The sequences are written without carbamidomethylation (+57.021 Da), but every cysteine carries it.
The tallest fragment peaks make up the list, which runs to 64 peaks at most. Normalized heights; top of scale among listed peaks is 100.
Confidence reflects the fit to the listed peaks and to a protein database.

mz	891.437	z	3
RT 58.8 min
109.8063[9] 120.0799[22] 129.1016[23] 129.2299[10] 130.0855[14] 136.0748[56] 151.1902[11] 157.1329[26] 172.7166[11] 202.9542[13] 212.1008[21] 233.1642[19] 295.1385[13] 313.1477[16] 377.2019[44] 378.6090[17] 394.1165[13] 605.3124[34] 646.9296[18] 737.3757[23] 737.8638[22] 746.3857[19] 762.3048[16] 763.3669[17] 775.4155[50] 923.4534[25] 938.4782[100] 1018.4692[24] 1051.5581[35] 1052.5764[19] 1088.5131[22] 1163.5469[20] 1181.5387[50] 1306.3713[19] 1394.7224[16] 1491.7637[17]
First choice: AIEKDEFGQYPNTQIYGIEVTEK - fairly high, 90%
PTMs: none | Chemical formula: C120H182N28O41 | Share of listed intensity explained: 65% | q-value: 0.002 | Protein match: Probable cyclic pyranopterin monophosphate synthase (moaC, A0A7J9NN98) | Residues: 127-149 | Observed mass: 2671.289 Da | Order not fixed by the main ion series: A1-Y10, N12-Q14, G17-I18, E19-V20, T21-K23
Annotated peaks: 120.0799 [imm. F] | 129.1016 [y1-H2O] | 130.0855 [y1-NH3] | 136.0748 [imm. Y] | 157.1329 [a2] | 212.1008 [int. PN] | 295.1385 [int. PNT-H2O] | 313.1477 [int. PNT] | 377.2019 [y3] | 605.3124 [y5] | 737.3757 [y13-H2O(2+)] | 746.3857 [y13(2+)] | 775.4155 [y7] | 938.4782 [y8] | 1051.5581 [y9] | 1181.5387 [b10] | 1394.7224 [y12] | 1491.7637 [y13]

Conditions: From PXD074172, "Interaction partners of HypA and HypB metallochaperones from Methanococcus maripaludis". The sample material stems from Methanococcus maripaludis. The study identifies proteins that interact with the nickel metallochaperones HypA and HypB in the methanogen Methanococcus maripaludis. Strep-tagged HypA or HypB was overexpressed in M. maripaludis and affinity purified, and co-purifying proteins were identified by LC-MS/MS. Recorded for this sample: material: Strep-Tactin affinity-purified protein complexes. The proteins underwent trypsin digestion. What were the spectra measured on? Orbitrap Fusion Lumos.